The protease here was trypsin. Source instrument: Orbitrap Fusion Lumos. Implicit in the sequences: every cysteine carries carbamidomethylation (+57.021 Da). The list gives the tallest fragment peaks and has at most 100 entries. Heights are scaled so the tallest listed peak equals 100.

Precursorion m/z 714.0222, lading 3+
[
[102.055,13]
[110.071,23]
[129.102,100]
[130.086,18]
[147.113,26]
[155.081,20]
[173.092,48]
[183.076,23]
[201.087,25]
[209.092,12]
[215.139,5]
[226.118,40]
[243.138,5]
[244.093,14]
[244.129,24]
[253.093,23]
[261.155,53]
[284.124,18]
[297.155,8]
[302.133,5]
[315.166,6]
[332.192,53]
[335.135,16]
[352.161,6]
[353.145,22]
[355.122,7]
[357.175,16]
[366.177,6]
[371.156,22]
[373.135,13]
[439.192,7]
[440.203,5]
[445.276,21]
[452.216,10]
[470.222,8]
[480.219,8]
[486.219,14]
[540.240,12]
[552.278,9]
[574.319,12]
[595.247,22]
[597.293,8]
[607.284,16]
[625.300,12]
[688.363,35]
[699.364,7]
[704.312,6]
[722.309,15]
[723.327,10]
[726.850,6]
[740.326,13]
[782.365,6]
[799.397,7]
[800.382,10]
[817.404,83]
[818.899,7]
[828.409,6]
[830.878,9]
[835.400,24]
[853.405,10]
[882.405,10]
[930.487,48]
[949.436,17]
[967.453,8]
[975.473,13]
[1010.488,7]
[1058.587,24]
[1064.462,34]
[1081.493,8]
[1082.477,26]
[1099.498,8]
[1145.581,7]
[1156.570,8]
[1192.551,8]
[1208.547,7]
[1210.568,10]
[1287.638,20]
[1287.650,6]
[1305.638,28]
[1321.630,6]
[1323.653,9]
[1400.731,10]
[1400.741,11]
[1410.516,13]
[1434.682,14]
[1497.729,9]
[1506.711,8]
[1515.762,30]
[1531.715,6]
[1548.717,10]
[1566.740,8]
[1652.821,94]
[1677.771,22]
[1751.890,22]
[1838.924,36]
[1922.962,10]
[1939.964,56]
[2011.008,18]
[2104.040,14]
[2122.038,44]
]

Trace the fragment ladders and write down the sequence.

The precursor's neutral mass is 2139.045 Da, given m/z 714.0222 and charge 3+.

Here is the y series, read from the C-terminus and starting from water plus a proton (19.018):
y1 147.113: +128.095 = K
y2 261.155: +114.042 = N
y3 332.192: +71.037 = A
y4 445.276: +113.084 = L/I
y5 574.319: +129.043 = E
y6 688.363: +114.044 = N
y7 817.404: +129.041 = E
y8 930.487: +113.083 = L/I
y9 1058.587: +128.100 = K
y11 1287.650: +229.063 = a gap, perhaps D + N
y12 1400.741: +113.091 = L/I
y13 1515.762: +115.021 = D
y14 1652.821: +137.059 = H
y15 1751.890: +99.069 = V
y16 1838.924: +87.034 = S
y17 1939.964: +101.040 = T
y18 2011.008: +71.044 = A
From the end of the y ladder to the whole peptide (MH+): 129.04 = E

b-ion series, N-terminus onward, starting at 1.007 (a proton):
b2 201.087: +200.080 = a gap, perhaps A + E
b3 302.133: +101.046 = T
b ion 740.326: +438.193 = an unassigned stretch
b ion 853.405: +113.079 = L/I
b ion 967.453: +114.048 = N
b ion 1082.477: +115.024 = D
b ion 1210.568: +128.091 = K
b ion 1323.653: +113.085 = L/I
b ion 1566.740: +243.087 = a gap, perhaps D + Q, or E + N, or G + W

The matching peptide is EATSVHDLNDKLENEIANK; 2139.044 Da is its calculated mass. Caveat: nothing in these steps tells L from I.

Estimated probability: 0.99
Explained peaks:
m/z 102.06: a1
m/z 110.07: H immonium
m/z 129.10: y1-H2O
m/z 130.09: y1-NH3
m/z 147.11: y1
m/z 173.09: a2
m/z 183.08: b2-H2O
m/z 201.09: b2
m/z 244.09: EN internal
m/z 244.13: y2-NH3
m/z 253.09: HD internal
m/z 261.16: y2
m/z 284.12: b3-H2O
m/z 302.13: b3
m/z 315.17: y3-NH3
m/z 332.19: y3
m/z 352.16: VHD internal
m/z 355.12: ENE-H2O internal
m/z 357.18: LEN internal
m/z 366.18: HDL internal
m/z 371.16: b4-H2O
m/z 373.14: ENE internal
m/z 439.19: SVHD internal
m/z 445.28: y4
m/z 470.22: b5-H2O
m/z 480.22: HDLN internal
m/z 486.22: LENE internal
m/z 574.32: y5
m/z 607.28: b6-H2O
m/z 688.36: y6
m/z 722.31: b7-H2O
m/z 726.85: b13(2+)
m/z 740.33: b7
m/z 799.40: y7-H2O
m/z 800.38: y7-NH3
m/z 817.40: y7
m/z 835.40: b8-H2O
m/z 853.41: b8
m/z 930.49: y8
m/z 949.44: b9-H2O
m/z 967.45: b9
m/z 1058.59: y9
m/z 1064.46: b10-H2O
m/z 1082.48: b10
m/z 1192.55: b11-H2O
m/z 1210.57: b11
m/z 1287.65: y11
m/z 1305.64: b12-H2O
m/z 1323.65: b12
m/z 1400.74: y12
m/z 1434.68: b13-H2O
m/z 1515.76: y13
m/z 1548.72: b14-H2O
m/z 1566.74: b14
m/z 1652.82: y14
m/z 1677.77: b15-H2O
m/z 1751.89: y15
m/z 1838.92: y16
m/z 1939.96: y17
m/z 2011.01: y18